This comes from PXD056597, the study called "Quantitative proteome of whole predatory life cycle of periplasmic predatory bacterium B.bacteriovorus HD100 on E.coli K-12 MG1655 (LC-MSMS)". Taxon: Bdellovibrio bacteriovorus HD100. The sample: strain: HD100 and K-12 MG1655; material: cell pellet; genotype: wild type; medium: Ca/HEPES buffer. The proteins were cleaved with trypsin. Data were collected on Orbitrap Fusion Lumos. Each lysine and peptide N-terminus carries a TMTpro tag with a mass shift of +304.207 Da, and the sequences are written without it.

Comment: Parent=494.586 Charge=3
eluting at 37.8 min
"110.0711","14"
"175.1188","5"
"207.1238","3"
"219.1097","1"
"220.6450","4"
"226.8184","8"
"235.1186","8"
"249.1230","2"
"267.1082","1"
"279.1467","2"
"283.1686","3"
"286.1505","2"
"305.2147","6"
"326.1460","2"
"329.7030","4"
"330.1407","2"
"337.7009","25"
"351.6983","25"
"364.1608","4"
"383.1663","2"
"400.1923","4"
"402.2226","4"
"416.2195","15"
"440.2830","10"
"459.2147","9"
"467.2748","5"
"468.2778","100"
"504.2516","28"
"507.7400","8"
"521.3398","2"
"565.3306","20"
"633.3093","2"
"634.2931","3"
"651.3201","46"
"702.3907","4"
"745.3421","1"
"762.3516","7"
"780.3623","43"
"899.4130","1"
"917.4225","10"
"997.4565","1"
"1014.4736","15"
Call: YPHEFSGGQR
Probability: 99%
PTMs: only the fixed ones | Formula: C60[13C]7H97N17[15N]2O19 | Theoretical neutral mass: 1480.7384 Da | Matched intensity: 86% | Bond coverage: 6 of 9 | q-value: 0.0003 | Measured neutral mass: 1480.736 Da | Residues the ladder does not order: S6-Q9
Peak identities: 110.0711: imm H | 175.1188: y1 | 207.1238: int. PH-CO | 235.1186: int. PH | 267.1082: int. HE | 286.1505: y2-NH3 | 305.2147: tag ion | 330.1407: int. SGGQ | 351.6983: b3^2 | 364.1608: int. PHE | 400.1923: y4-NH3 | 416.2195: b4^2 | 440.2830: a1 | 459.2147: y8^2 | 468.2778: b1 | 504.2516: y5 | 507.7400: y9^2 | 565.3306: b2 | 633.3093: y6-H2O | 634.2931: y6-NH3 | 651.3201: y6 | 702.3907: b3 | 762.3516: y7-H2O | 780.3623: y7 | 899.4130: y8-H2O | 917.4225: y8 | 997.4565: y9-NH3 | 1014.4736: y9